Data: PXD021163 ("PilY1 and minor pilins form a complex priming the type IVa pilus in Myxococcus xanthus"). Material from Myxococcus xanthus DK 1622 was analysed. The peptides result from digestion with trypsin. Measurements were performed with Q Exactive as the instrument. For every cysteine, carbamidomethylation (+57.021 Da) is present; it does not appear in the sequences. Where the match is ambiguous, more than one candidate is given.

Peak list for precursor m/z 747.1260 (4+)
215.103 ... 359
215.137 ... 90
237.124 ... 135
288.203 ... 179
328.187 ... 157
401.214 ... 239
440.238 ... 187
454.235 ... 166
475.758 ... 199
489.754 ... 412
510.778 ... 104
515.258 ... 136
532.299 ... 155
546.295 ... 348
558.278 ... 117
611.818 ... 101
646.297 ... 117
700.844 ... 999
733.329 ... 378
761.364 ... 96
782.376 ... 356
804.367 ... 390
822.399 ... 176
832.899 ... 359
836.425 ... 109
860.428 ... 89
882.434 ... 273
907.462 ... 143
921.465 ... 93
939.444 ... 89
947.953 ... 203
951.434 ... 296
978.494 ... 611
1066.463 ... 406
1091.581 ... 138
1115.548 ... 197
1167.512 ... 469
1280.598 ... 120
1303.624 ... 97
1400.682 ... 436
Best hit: AEAHKDALAALMVTYPSTHGVFEEEIR, probability 0.98
PTMs: none | Theoretical neutral mass: 2984.4702 Da | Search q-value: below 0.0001 | Protein's organism: Myxococcus xanthus | Precursor neutral mass: 2984.475 Da
Matched peaks:
- 288.20: y2
- 454.24: b9^2
- 489.75: b10^2
- 558.28: y9^2
- 611.82: b12^2
- 700.84: y12^2
- 782.38: y13^2
- 822.40: y6
- 832.90: y14^2
- 836.43: b8
- 882.43: y15^2
- 907.46: b9
- 921.47: y7
- 939.44: y16-17^2
- 947.95: y16^2
- 978.49: b10
- 1091.58: b11
- 1115.55: y9
- 1303.62: y11
- 1400.68: y12